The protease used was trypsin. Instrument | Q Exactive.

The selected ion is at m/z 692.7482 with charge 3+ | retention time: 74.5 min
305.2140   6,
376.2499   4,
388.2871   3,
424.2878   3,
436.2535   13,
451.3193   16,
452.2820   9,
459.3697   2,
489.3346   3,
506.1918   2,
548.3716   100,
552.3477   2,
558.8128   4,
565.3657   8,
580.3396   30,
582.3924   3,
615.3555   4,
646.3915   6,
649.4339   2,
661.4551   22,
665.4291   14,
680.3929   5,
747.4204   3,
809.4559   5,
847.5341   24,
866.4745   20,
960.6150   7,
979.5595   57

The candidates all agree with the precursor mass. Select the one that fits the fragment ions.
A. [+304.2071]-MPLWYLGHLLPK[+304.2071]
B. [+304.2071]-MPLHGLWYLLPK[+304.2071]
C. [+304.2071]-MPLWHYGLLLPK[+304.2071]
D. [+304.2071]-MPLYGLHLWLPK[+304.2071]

Best fit: D
Per candidate, the matched b and y ions number 5 for A, 5 for B, 5 for C and 12 for D.

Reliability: confident, 99%
Annotation:
305.2140 → whole tag
436.2535 → b1
451.3193 → y1
548.3716 → y2
558.8128 → b7^2
615.3555 → b8^2
646.3915 → b3
661.4551 → y3
809.4559 → b4
847.5341 → y4
866.4745 → b5
960.6150 → y5
979.5595 → b6